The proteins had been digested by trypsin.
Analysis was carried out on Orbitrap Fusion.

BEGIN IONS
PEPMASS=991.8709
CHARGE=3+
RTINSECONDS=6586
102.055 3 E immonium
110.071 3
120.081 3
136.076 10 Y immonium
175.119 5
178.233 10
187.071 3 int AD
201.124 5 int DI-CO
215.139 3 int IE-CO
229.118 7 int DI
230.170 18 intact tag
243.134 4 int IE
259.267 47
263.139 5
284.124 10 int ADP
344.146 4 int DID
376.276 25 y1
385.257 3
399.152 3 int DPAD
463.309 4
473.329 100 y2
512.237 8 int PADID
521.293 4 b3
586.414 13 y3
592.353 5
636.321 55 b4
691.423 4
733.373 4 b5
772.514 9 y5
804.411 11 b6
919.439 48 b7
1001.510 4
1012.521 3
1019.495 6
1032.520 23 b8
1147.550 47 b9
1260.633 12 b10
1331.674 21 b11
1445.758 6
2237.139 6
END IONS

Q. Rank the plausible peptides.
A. [TMT6plex]-GYADPADIDLAIIEETGEVSVIPK[TMT6plex] [99%]

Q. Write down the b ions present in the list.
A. b3, b4, b5, b6, b7, b8, b9, b10 and b11.

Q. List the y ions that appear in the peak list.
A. y1, y2, y3 and y5.

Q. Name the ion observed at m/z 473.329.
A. The peak at m/z 473.329 is assigned to y2, which represents the last 2 residues (PK), charge 1+.

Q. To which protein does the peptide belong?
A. UPF0702 transmembrane protein YkjA (ykjA, P49853), residues 124 to 147.